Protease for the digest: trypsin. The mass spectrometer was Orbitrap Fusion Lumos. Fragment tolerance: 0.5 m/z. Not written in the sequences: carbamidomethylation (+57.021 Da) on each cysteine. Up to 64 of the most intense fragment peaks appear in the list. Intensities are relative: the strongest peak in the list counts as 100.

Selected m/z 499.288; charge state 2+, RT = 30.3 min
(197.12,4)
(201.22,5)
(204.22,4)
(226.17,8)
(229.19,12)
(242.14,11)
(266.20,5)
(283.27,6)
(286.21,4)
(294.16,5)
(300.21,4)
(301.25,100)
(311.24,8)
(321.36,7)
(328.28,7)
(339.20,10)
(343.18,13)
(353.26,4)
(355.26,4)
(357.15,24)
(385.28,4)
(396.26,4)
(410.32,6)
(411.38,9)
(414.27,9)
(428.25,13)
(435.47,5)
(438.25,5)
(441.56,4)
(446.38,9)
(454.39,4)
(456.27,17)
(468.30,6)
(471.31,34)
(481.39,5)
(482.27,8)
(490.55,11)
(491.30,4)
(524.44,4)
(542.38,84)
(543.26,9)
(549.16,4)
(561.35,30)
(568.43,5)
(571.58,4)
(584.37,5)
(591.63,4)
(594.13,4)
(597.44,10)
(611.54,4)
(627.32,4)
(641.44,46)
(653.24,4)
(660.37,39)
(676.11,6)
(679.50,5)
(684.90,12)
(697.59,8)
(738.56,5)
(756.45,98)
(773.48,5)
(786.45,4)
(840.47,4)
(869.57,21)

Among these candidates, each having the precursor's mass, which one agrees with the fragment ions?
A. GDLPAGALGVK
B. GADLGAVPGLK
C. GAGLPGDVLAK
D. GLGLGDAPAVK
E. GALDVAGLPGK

E, which is GALDVAGLPGK. Counting the matched b and y ions gives 3 for A, 8 for B, 5 for C, 4 for D and 15 for E.

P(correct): 99%
Assigned peaks: 204.22 is y2 | 242.14 is b3 | 283.27 is y3-H2O | 301.25 is y3 | 339.20 is b4-H2O | 357.15 is b4 | 396.26 is y4-H2O | 414.27 is y4 | 428.25 is a5 | 438.25 is b5-H2O | 454.39 is y5-NH3 | 456.27 is b5 | 471.31 is y5 | 490.55 is precursor-H2O++ | 542.38 is y6 | 543.26 is y6 isotope | 584.37 is b7 | 641.44 is y7 | 756.45 is y8 | 869.57 is y9